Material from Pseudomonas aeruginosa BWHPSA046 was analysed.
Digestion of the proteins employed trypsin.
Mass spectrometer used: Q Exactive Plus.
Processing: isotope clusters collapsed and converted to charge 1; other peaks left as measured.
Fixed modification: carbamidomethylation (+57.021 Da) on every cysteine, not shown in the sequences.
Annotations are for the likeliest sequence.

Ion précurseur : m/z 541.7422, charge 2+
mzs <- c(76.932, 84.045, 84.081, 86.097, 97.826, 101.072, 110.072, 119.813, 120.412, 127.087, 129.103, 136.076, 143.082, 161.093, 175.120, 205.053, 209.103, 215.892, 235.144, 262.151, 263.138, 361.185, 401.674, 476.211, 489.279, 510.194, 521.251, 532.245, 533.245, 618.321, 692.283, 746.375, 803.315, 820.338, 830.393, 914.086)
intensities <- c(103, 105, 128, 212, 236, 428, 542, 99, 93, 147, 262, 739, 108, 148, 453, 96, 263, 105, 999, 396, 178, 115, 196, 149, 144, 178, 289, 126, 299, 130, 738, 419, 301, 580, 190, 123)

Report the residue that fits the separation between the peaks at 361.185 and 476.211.
With a residue mass of 115.027, aspartate (D) matches the gap of 115.026.

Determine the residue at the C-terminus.
Arginine, symbol R.

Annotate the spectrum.
mz,ion
175.120,y1 +R
361.185,y3 +AD
476.211,y4 +D
692.283,y6 +TD
820.338,y7 +Q
263.138,b2 +VY
803.315,y7-NH3
401.674,y7-H2O 2+
235.144,a2
84.045,imm Q-NH3
101.072,imm Q
136.076,imm Y

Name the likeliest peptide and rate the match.
VYQTDDADR, 99%

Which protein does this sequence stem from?
Phosphoribosylaminoimidazole-succinocarboxamide synthase (purC, Q9I4W0), residues 15 to 23.

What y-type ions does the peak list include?
y1, y3, y4, y6 and y7.